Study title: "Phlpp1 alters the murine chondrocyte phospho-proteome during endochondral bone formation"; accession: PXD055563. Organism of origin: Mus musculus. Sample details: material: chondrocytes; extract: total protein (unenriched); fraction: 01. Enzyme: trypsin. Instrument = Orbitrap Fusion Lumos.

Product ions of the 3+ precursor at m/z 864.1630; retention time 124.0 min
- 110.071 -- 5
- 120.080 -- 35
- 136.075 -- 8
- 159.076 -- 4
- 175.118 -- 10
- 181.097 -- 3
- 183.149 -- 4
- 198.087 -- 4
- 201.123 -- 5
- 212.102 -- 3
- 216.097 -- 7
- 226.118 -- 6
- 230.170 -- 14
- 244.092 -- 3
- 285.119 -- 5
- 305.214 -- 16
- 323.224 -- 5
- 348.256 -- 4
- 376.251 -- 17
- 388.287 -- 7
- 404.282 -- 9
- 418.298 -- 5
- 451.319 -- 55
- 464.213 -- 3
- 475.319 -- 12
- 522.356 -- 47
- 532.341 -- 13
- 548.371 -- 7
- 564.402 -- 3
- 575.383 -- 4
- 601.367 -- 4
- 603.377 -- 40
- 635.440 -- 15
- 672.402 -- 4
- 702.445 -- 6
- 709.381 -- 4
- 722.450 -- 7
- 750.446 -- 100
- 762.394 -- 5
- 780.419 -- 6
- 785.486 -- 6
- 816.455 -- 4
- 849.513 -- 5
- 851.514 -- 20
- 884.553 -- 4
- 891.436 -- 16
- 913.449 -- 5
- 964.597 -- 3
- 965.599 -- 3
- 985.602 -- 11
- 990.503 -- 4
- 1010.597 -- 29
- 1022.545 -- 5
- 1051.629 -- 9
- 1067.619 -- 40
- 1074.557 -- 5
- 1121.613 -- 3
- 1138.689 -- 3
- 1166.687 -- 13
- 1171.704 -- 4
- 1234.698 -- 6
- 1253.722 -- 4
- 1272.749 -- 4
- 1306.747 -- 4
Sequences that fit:
#1 (tmtpro)-AVGAFLFGVSASQSLTDIAK(tmtpro)	0.99
Molecular formula: C106[13C]14H194N24[15N]4O34; Share of listed intensity explained: 71%; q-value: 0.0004; Protein: Phospholipid phosphatase 1 (Plpp1, Q61469); Organism: Mus musculus; Neutral mass: 2589.467 Da; Order not fixed by the main ion series: L6-F7, A11-Q13, T16-D17
Annotation: 120.080 imm(F), 159.076 internal SA, 198.087 internal SQ-H2O, 201.123 internal SL, 216.097 internal SQ, 305.214 tag ion, 348.256 a1, 376.251 b1, 451.319 y1, 475.319 b2, 522.356 y2, 532.341 b3, 575.383 a4, 603.377 b4, 635.440 y3, 722.450 a5, 750.446 b5, 851.514 y5, 964.597 y6, 965.599 y6 M+1, 1010.597 b7, 1051.629 y7, 1067.619 b8, 1138.689 a9, 1166.687 b9, 1253.722 b10, 1306.747 b11-H2O